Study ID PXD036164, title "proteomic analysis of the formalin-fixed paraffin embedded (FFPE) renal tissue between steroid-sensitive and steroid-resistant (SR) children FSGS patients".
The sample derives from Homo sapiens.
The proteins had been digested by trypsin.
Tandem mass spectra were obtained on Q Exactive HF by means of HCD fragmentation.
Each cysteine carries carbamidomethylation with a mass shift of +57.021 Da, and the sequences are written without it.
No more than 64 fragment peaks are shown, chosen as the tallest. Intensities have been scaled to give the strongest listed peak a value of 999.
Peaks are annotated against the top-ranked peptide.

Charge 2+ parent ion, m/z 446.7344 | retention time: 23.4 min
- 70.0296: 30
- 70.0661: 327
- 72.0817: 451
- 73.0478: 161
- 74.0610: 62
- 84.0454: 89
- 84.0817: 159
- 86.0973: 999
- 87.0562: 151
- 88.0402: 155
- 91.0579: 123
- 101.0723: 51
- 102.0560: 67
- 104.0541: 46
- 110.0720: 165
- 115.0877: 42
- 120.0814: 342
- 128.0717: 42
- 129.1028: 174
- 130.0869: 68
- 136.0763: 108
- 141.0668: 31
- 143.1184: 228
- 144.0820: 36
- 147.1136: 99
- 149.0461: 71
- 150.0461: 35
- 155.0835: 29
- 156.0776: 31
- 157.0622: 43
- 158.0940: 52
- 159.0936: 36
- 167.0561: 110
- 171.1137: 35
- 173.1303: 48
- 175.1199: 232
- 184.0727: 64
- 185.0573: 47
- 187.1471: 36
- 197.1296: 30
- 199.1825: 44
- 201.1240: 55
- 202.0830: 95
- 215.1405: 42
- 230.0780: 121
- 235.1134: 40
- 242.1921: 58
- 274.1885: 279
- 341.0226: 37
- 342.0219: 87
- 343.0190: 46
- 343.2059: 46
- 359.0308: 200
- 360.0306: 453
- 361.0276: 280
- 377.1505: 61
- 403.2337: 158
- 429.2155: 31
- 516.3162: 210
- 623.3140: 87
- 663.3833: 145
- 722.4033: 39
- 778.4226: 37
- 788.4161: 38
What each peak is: 175.12 = y1, 274.19 = y2, 403.23 = y3, 516.32 = y4, 663.38 = y5, 778.42 = y6, 230.08 = b2, 377.15 = b3, 158.09 = y1-NH3, 87.06 = a1, 202.08 = a2, 72.08 = immonium V, 84.05 = immonium E-H2O, 86.10 = immonium L/I, 88.04 = immonium D, 102.06 = immonium E, 120.08 = immonium F
What it could be:
1. NDFLEVR [confident]
Modified residues: none; Theoretical neutral mass: 891.4450 Da; Precursor mass error: +10.3 ppm; Bond coverage: 6 of 6